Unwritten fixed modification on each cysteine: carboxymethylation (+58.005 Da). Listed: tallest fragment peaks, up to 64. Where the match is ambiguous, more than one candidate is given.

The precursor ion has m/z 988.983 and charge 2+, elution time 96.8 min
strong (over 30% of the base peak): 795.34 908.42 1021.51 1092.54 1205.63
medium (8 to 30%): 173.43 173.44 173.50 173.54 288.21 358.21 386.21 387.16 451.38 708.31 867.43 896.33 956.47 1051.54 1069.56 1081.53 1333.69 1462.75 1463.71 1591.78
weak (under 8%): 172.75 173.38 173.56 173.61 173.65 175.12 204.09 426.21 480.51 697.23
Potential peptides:
#1 GSLGAEEQLALISGCSDLR | 0.99
Formula: C81H137N23O32S; Bond coverage: 11 of 18
Fragment assignments: 175.12 is y1; 288.21 is y2; 358.21 is a5; 386.21 is b5; 708.31 is y6; 795.34 is y7; 867.43 is b9-H2O; 908.42 is y8; 1021.51 is y9; 1051.54 is b11-H2O; 1069.56 is b11; 1092.54 is y10; 1205.63 is y11; 1333.69 is y12; 1462.75 is y13; 1591.78 is y14

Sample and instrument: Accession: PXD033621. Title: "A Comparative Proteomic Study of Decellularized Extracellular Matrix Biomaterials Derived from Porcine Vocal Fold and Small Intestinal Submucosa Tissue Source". The origin of the sample is Sus scrofa. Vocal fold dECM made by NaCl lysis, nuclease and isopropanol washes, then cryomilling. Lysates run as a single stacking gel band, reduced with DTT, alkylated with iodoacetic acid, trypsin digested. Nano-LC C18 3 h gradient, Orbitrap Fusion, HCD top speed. Sample details: material: vocal fold; treatment: decellularized. Cleavage enzyme: trypsin. The mass spectrometer used for acquisition was Orbitrap Fusion.